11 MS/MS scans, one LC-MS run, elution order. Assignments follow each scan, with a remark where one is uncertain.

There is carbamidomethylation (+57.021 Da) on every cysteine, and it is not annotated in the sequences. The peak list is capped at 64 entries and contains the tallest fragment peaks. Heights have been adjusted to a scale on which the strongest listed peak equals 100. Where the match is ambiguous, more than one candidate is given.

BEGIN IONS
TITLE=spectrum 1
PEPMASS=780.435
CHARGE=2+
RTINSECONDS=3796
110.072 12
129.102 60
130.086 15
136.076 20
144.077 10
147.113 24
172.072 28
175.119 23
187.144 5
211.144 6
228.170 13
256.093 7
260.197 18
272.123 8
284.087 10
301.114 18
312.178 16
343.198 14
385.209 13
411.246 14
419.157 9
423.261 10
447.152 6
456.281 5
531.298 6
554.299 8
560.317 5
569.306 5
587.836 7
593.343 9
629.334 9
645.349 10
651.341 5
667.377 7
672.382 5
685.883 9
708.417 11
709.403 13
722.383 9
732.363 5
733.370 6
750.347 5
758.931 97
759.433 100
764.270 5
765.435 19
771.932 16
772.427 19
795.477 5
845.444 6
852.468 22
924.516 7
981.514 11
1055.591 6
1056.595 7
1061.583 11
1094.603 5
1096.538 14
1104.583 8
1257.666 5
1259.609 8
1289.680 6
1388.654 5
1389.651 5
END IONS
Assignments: no ion series assigned
Leading candidate: no reliable match
Precursor neutral mass: 1558.855 Da

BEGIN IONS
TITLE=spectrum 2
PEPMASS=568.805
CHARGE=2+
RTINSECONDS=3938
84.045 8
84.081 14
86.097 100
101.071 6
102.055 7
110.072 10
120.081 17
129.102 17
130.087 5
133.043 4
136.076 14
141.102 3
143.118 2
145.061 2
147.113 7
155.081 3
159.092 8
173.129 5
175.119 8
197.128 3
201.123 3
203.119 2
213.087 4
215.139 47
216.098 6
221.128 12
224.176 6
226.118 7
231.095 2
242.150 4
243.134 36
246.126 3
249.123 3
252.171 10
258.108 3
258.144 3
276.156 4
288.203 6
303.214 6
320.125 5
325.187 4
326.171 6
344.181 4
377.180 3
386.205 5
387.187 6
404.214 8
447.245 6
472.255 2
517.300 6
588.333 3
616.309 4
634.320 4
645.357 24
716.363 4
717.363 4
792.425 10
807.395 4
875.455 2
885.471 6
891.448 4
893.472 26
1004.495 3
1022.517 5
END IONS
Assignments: 147.113 y1, 276.156 y2, 404.214 y3, 517.300 y4, 588.333 y5, 645.357 y6, 792.425 y7, 893.472 y8, 447.245 y8 2+, 1022.517 y9, 243.134 b2, 344.181 b3, 129.102 y1-H2O, 130.087 y1-NH3, 258.144 y2-H2O, 386.205 y3-H2O, 387.187 y3-NH3, 875.455 y8-H2O, 326.171 b3-H2O, 215.139 a2, 221.128 internal TF-CO, 242.150 internal IQ, 249.123 internal TF, 258.108 internal QE, 377.180 internal TFGA, 84.045 Imm-E-H2O, 84.081 Imm-K-NH3, 86.097 Imm-L/I, 101.071 Imm-Q, 102.055 Imm-E, 120.081 Imm-F
Leading candidate: IETFGAIQEK picked at isotope +1 [99%]
Modifications: none | Formula: C51H82N12O17 | Bond coverage: 9 of 9 | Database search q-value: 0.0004 | Protein: Very long-chain specific acyl-CoA dehydrogenase, mitochondrial (NEMVEDRAFT_v1g226991, A7SA87) | Precursor neutral mass: 1135.595 Da (M+1 peak)

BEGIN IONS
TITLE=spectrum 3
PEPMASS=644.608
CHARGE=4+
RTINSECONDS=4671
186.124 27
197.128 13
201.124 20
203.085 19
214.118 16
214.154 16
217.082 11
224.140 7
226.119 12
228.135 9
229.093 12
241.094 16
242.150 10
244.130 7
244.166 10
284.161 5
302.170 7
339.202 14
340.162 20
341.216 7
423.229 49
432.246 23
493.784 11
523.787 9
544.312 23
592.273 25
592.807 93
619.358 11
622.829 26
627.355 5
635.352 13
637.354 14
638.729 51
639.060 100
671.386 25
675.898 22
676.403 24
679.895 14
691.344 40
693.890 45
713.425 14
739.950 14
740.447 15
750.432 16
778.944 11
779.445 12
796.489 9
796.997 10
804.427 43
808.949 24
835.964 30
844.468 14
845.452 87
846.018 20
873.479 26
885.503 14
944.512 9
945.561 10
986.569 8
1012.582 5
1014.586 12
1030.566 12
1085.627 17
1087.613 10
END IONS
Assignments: 432.246 y4, 592.273 y5, 691.344 y6, 804.427 y7, 796.489 b7, 637.354 b12 2+, 693.890 b13 2+, 750.432 b14 2+, 778.944 b15 2+, 835.964 b16 2+, 885.503 b17 2+, 341.216 internal GIIG, 779.445 b15 2+ M+1
Leading candidate: KKSPELLHEGPGIIGNVLVCPTSK picked at isotope +2 [90%]
Modifications: only the fixed ones | Formula: C114H193N31O34S | Bond coverage: 10 of 23 | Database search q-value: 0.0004 | Protein: mannose-1-phosphate guanylyltransferase (NEMVEDRAFT_v1g162365, A7RT58) | Precursor neutral mass: 2574.403 Da (M+2 peak)

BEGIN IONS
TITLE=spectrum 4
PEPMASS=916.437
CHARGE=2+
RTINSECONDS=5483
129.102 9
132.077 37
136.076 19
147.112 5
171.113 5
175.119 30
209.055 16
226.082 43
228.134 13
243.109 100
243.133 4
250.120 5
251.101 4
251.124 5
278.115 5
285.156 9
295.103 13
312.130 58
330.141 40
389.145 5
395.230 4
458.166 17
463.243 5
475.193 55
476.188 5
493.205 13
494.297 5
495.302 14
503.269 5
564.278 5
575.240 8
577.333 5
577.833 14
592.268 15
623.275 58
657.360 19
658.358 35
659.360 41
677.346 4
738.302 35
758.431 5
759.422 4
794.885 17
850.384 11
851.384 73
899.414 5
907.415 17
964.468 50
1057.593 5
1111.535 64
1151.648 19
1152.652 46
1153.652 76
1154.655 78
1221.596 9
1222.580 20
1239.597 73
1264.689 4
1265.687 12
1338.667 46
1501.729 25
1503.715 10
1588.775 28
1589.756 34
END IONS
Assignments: 175.119 y1, 463.243 y3, 623.275 y4, 738.302 y5, 851.384 y6, 964.468 y7, 1111.535 y8, 1239.597 y9, 1338.667 y10, 1501.729 y11, 794.885 y12 2+, 243.109 b2, 330.141 b3, 493.205 b4, 592.268 b5, 1221.596 y9-H2O, 1222.580 y9-NH3, 226.082 b2-NH3, 312.130 b3-H2O, 475.193 b4-H2O, 575.240 b5-NH3, 564.278 a5, 907.415 parent-NH3 2+, 228.134 internal VQ, 251.101 internal SY, 136.076 Imm-Y
Leading candidate: NQSYVQFILDCCKR picked at isotope +1 [99%]
Modifications: only the fixed ones | Formula: C78H123N23O24S2 | Bond coverage: 11 of 13 | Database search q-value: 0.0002 | Protein: Luciferin 4-monooxygenase (NEMVEDRAFT_v1g114506, A7SDT0) | Precursor neutral mass: 1830.859 Da (M+1 peak)

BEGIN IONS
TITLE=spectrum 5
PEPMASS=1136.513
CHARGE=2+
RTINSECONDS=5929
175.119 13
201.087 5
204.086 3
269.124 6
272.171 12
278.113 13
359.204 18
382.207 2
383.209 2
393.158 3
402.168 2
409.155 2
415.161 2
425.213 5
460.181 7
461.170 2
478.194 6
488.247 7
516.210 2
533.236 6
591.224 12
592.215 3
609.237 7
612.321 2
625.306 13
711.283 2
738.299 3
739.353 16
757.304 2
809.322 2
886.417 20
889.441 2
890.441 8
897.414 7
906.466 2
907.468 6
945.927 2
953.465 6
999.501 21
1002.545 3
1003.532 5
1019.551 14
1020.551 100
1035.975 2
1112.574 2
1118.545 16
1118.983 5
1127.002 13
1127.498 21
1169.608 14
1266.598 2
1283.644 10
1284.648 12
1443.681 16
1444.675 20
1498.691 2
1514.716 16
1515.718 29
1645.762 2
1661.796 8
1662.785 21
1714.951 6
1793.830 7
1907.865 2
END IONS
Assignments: 175.119 y1, 272.171 y2, 359.204 y3, 488.247 y4, 625.306 y5, 739.353 y6, 886.417 y7, 999.501 y8, 1112.574 y9, 1169.608 y10, 1284.648 y11, 1444.675 y12, 1515.718 y13, 1662.785 y14, 1793.830 y15, 897.414 y15 2+, 1907.865 y16, 1035.975 y17 2+, 201.087 b2, 478.194 b4, 609.237 b5, 1266.598 y11-H2O, 1498.691 y13-NH3, 1645.762 y14-NH3, 945.927 y16-NH3 2+, 460.181 b4-H2O, 461.170 b4-NH3, 591.224 b5-H2O, 592.215 b5-NH3, 738.299 b6-H2O, 809.322 b7-H2O, 1127.002 parent-H2O 2+, 1127.498 parent-NH3 2+, 278.113 internal YN, 393.158 internal NMF, 409.155 internal YNM
Leading candidate: EAYNMFACN(deam)GILFNHESPR picked at isotope +1 [75%]; or EAYNMFACNGILFNHESPR picked at isotope +2 [15%]
Protein: GDP-mannose 4,6-dehydratase (NEMVEDRAFT_v1g248392, A7T0R9) | Precursor neutral mass: 2271.011 Da (M+1 peak)

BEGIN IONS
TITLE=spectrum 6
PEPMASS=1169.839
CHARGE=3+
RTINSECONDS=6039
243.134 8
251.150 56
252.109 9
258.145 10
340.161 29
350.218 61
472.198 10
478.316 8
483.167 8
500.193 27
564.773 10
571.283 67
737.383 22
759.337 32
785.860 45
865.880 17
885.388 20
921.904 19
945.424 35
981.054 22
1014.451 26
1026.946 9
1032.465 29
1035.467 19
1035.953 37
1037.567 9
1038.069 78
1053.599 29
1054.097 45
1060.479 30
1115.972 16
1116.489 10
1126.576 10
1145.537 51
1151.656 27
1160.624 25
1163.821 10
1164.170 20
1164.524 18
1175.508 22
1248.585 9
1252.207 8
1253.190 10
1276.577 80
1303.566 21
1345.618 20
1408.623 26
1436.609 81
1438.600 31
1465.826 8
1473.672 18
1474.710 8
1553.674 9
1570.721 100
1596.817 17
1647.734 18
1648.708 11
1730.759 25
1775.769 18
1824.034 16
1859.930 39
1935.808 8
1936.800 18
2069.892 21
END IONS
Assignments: 737.383 y6, 1060.479 y8, 1175.508 y9, 1303.566 y10, 1473.672 y12, 1570.721 y13, 785.860 y13 2+, 1730.759 y14, 865.880 y14 2+, 2069.892 y17, 1035.467 y17 2+, 571.283 b5, 759.337 b7, 945.424 b8, 1032.465 b9, 1145.537 b10, 1276.577 b11, 1436.609 b12, 1647.734 b14, 1775.769 b15, 1935.808 b16, 258.145 y2-H2O, 1553.674 y13-NH3, 1026.946 y17-NH3 2+, 1014.451 b9-H2O, 1248.585 a11, 1408.623 a12, 340.161 internal PNQ, 500.193 internal CPNQ, 1936.800 b16 M+1
Leading candidate: RVEADGMWSLMCPNQCPGLQDCYGEKFEK picked at isotope +2 [80%]; or RVEADGMWSLMCPN(deam)QCPGLQDCYGEKFEK picked at isotope +1 [15%]; or RVEADGMWSLMCPNQ(deam)CPGLQDCYGEKFEK picked at isotope +1 [5%]
Protein: Ribonucleoside-diphosphate reductase (NEMVEDRAFT_v1g158066, A7RFW8) | Precursor neutral mass: 3506.495 Da (M+2 peak)

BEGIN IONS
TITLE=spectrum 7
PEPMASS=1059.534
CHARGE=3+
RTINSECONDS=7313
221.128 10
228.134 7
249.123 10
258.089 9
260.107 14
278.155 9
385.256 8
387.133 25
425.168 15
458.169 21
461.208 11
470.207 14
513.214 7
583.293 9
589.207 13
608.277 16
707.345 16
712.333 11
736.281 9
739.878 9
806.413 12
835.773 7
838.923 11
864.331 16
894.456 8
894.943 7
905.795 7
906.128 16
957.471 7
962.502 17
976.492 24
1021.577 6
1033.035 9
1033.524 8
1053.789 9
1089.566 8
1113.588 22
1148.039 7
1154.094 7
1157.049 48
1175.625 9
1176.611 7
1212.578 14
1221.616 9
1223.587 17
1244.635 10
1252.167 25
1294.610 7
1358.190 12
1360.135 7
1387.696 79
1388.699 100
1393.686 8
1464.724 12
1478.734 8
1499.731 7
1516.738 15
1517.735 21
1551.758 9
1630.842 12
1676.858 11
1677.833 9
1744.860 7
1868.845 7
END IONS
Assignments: 385.256 y3, 1113.588 y10, 1244.635 y11, 1478.734 y13, 739.878 y13 2+, 1676.858 y15, 838.923 y15 2+, 976.492 y17 2+, 1033.035 y18 2+, 1089.566 y19 2+, 1154.094 y20 2+, 1252.167 y22 2+, 1358.190 y24 2+, 249.123 b2, 461.208 b4, 1499.731 b13, 894.456 y16-NH3 2+, 957.471 b17-H2O 2+, 221.128 a2, 425.168 internal PDPD
Leading candidate: FTPDPDPVELLFQPTPHMPTQTATEPIR picked at isotope +1 [90%]
Modifications: none | Formula: C144H219N35O44S | Bond coverage: 12 of 27 | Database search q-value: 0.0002 | Protein: Uncharacterized protein (NEMVEDRAFT_v1g222210, A7T4H0) | Precursor neutral mass: 3175.580 Da (M+1 peak)

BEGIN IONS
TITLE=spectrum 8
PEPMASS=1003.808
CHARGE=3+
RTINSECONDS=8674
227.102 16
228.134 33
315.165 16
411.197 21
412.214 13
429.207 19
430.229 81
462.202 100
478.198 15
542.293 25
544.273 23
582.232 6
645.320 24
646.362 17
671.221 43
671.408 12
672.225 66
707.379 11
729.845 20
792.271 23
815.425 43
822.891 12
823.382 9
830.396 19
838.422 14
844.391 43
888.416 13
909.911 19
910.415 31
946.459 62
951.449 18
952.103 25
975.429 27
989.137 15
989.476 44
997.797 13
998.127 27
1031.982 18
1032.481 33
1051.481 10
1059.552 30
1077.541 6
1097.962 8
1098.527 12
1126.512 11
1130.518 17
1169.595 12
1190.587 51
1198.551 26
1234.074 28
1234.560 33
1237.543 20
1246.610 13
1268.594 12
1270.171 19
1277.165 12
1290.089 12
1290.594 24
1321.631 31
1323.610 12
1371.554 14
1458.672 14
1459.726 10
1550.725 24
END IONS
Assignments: 430.229 y4, 544.273 y5, 645.320 y6, 815.425 y8, 946.459 y9, 1059.552 y10, 1190.587 y11, 1321.631 y12, 1458.672 y13, 729.845 y13 2+, 707.379 b7, 951.449 b9, 910.415 b16 2+, 1032.481 b18 2+, 1126.512 b20 2+, 1290.594 b23 2+, 315.165 y3-H2O, 412.214 y4-H2O, 997.797 parent-H2O 3+, 998.127 parent-NH3 3+
Leading candidate: IASNIAHDEGWLAE(co2)HMMIMGLTNPEGK [35%]; or anything else [65%]
Precursor neutral mass: 3008.402 Da

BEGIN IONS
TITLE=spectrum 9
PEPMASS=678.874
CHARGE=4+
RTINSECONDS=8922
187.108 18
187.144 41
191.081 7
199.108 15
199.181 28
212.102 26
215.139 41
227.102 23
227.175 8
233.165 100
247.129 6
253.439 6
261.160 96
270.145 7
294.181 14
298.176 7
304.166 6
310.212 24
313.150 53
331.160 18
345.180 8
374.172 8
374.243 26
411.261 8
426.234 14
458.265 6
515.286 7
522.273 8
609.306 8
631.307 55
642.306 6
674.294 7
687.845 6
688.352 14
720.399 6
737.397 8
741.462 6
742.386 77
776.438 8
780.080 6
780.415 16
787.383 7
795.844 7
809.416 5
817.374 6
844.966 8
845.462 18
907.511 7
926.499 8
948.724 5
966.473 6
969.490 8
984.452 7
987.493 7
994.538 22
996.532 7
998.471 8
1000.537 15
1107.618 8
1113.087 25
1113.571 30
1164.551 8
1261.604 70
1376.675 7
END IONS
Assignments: 294.181 y2, 522.273 y4, 609.306 y5, 737.397 y6, 907.511 y8, 994.538 y9, 1107.618 y10, 776.438 y14 2+, 844.966 y15 2+, 926.499 y16 2+, 1113.087 y19 2+, 742.386 y19 3+, 780.080 y20 3+, 261.160 b2, 374.243 b3, 233.165 a2, 374.172 internal PEF, 674.294 internal PEFYH, 787.383 internal PEFYHI, 780.415 y20 3+ M+1, 845.462 y15 2+ M+1
Leading candidate: LFLLPEFYHITVMLSGIKSPMFK picked at isotope +1 [99%]
Modifications: none | Formula: C132H203N27O30S2 | Bond coverage: 13 of 22 | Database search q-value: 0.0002 | Protein: Staphylococcal nuclease domain-containing protein 1 (NEMVEDRAFT_v1g183195, A7RXU0) | Precursor neutral mass: 2711.467 Da (M+1 peak)

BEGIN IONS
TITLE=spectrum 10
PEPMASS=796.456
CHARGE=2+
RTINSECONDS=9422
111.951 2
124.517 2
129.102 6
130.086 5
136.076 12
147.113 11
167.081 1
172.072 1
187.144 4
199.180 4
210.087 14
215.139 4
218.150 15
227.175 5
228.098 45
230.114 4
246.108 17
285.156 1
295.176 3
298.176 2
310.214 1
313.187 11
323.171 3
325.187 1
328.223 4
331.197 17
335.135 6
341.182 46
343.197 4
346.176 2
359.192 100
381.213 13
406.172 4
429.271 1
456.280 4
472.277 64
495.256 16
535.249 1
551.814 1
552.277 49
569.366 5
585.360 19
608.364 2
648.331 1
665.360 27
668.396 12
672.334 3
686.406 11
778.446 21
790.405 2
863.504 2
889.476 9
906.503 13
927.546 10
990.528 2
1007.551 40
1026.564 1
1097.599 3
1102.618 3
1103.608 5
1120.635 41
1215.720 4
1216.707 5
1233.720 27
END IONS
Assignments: 147.113 y1, 218.150 y2, 381.213 y3, 495.256 y4, 552.277 y5, 665.360 y6, 778.446 y7, 906.503 y8, 1007.551 y9, 1120.635 y10, 1233.720 y11, 246.108 b2, 359.192 b3, 472.277 b4, 585.360 b5, 686.406 b6, 927.546 b8, 129.102 y1-H2O, 130.086 y1-NH3, 535.249 y5-NH3, 648.331 y6-NH3, 889.476 y8-NH3, 990.528 y9-NH3, 1102.618 y10-H2O, 1103.608 y10-NH3, 551.814 y10-H2O 2+, 608.364 y11-H2O 2+, 228.098 b2-H2O, 341.182 b3-H2O, 668.396 b6-H2O, 331.197 a3, 172.072 internal GN, 187.144 internal TI-CO, 199.180 internal II-CO, 215.139 internal TI, 227.175 internal II, 230.114 internal TQ, 285.156 internal IGN, 310.214 internal TII-H2O, 325.187 internal LTQ-H2O, 328.223 internal TII, 335.135 internal GNY, 343.197 internal LTQ, 406.172 internal GNYA, 456.280 internal ILTQ, 136.076 Imm-Y
Leading candidate: (carb)-TTIILTQLIGNYAK [90%]
Modifications: carbamylation on the N-terminus | Formula: C72H122N18O22 | Bond coverage: 12 of 13 | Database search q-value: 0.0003 | Precursor neutral mass: 1590.897 Da

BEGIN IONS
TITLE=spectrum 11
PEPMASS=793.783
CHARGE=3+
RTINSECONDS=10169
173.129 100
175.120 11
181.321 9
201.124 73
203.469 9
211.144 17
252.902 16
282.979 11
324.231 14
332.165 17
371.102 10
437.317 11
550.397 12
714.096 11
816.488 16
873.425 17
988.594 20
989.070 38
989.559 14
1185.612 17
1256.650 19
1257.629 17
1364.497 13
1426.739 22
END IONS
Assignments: 873.425 y7, 1185.612 y11, 1256.650 y12, 201.124 b2, 332.165 b3, 173.129 a2, 211.144 internal PL, 324.231 internal PLL, 437.317 internal PLLL, 550.397 internal PLLLL
Leading candidate: SIMAPLLLLGIAGAAIAGFCYKK picked at isotope +1 [90%]
Modifications: only the fixed ones | Formula: C111H184N26O27S2 | Bond coverage: 5 of 22 | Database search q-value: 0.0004 | Protein: Ankyrin repeat, SAM and basic leucine zipper domain-containing protein 1 (NEMVEDRAFT_v1g199674, A7RNE2) | Precursor neutral mass: 2378.327 Da (M+1 peak)

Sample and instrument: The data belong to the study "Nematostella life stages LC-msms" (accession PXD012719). The sample was obtained from Nematostella vectensis. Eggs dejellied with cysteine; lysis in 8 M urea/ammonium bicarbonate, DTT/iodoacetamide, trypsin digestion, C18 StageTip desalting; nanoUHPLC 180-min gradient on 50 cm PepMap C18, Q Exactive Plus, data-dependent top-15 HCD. Proteins were digested with trypsin. Precursor fragmentation: HCD.